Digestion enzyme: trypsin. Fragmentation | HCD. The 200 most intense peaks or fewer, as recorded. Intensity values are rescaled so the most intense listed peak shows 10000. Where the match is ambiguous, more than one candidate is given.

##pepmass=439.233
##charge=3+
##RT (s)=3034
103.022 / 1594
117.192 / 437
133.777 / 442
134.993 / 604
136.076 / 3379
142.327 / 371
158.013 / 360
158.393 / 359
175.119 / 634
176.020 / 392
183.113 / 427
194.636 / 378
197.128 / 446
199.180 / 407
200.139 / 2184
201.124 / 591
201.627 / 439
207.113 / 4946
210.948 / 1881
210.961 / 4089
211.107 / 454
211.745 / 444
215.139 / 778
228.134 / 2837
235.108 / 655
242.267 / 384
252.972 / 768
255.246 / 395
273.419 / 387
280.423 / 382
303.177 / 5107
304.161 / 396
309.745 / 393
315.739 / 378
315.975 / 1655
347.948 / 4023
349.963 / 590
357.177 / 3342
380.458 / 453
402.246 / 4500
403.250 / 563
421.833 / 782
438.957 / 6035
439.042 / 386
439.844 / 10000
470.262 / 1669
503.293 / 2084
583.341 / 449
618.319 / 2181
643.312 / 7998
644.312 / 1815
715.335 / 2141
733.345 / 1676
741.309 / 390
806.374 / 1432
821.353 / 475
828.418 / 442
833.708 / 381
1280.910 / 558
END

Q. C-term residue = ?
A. That is arginine (R).

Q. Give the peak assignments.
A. y1 +R (175.119), y2 +Q (303.177), y3 +V (402.246), y4 +T (503.293), y5 +D (618.319), y6 +D (733.345), b2 +NL (228.134), b3 +E (357.177), b4 +I (470.262), b5 +L (583.341), y6-H2O (715.335), y7-H2O (828.418), b2-NH3 (211.107), a2 (200.139), y3 13C (403.250)

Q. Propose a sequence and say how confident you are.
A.
  NLEILDDTVQR (prob. 99%)

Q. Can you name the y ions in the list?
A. y1, y2, y3, y4, y5 and y6.

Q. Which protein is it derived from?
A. Bifunctional 3'-5' exonuclease/ATP-dependent helicase WRN (WRN, Q14191), residues 226 to 236.